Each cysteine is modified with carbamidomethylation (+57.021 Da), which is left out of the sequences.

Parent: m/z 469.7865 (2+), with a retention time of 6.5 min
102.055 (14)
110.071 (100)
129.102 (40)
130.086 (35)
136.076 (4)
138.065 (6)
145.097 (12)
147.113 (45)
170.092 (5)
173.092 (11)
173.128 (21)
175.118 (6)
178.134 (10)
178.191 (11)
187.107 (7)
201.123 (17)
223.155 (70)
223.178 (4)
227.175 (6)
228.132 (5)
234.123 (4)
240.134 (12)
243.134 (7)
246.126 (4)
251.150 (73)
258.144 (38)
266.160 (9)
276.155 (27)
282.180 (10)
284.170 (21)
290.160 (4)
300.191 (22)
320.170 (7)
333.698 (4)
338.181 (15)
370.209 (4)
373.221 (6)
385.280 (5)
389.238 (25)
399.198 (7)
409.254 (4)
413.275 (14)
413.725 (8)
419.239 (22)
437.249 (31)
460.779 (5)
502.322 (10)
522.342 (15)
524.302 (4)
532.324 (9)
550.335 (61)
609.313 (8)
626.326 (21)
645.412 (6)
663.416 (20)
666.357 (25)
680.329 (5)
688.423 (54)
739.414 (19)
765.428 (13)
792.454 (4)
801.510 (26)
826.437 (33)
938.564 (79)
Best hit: HLSVILEK (near certain)
PTMs: none; Elemental formula: C43H75N11O12; Theoretical neutral mass: 937.5597 Da; Mass error: -1.3 ppm; Bonds covered: 7 of 7; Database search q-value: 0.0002; Order taken from the database: none
Peak annotations:
imm. E: 102.06
imm. H: 110.07
y1-H2O: 129.10
y1-NH3: 130.09
y1: 147.11
internal-LS-CO: 173.13
internal-SV: 187.11
internal-LS: 201.12
a2: 223.16
internal-IL: 227.18
internal-LE: 243.13
b2: 251.15
y2-H2O: 258.14
y2: 276.16
internal-LSV-H2O: 282.18
internal-LSV: 300.19
b3-H2O: 320.17
b3: 338.18
y3: 389.24
a4: 409.25
internal-LSVI: 413.28
b4-H2O: 419.24
b4: 437.25
parent-H2O++: 460.78
y4: 502.32
a5: 522.34
b5-H2O: 532.32
b5: 550.34
b6-H2O: 645.41
b6: 663.42
y6: 688.42
b7: 792.45
y7: 801.51
parent: 938.56

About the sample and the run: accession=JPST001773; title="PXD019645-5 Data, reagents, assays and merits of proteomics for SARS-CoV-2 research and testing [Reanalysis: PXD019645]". Deep-scale proteomes of cell line models used in SARS-CoV-2 research (Calu-3, Caco-2, ACE2-transfected A549, Vero E6) and proteome changes upon viral infection of Vero E6 cells, reanalysed here. Enzymatic digestion was performed using trypsin. Measured on Orbitrap Fusion Lumos.